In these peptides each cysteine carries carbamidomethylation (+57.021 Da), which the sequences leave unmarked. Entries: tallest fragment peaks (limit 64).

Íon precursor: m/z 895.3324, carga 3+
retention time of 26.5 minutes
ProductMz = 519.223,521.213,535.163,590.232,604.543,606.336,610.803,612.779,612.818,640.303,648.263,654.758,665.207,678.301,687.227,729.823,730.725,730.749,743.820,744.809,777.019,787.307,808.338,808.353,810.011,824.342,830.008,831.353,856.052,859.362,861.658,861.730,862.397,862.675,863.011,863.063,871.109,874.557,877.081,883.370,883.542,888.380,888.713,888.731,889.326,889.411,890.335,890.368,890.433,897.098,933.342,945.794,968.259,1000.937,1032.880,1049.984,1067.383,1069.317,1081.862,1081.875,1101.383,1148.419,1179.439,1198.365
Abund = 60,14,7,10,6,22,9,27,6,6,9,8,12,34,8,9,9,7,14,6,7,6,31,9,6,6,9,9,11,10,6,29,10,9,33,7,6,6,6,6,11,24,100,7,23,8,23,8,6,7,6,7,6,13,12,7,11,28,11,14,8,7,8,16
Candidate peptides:
1. QQHVISTEEGDMMETNS(ph)T(ph)DDEK - leaning, 70%
2. QQHVISTEEGDMMET(ph)NST(ph)DDEK - doubtful, 15%
3. QQHVISTEEGDMMET(ph)NS(ph)TDDEK - doubtful, 5%
Taxon: Homo sapiens
Precursor neutral mass: 2682.975 Da
Matched peaks, taking the likeliest candidate: 535.16 (y8++), 606.34 (b5+), 612.78 (b11++), 665.21 (y10++), 678.30 (b12++), 687.23 (y5+), 730.73 (y11++), 743.82 (b13++), 808.34 (b14++), 862.68 (parent-H3PO4+++), 889.33 (parent-H2O+++), 945.79 (y15++), 968.26 (y7+), 1069.32 (y8+), 1198.37 (y9+)

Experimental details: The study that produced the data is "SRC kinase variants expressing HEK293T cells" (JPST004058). The material is from Homo sapiens. Sample details: strain: HEK293T; material: cell lysate; extract: TiO2 phosphopeptide enrichment. Protease: trypsin.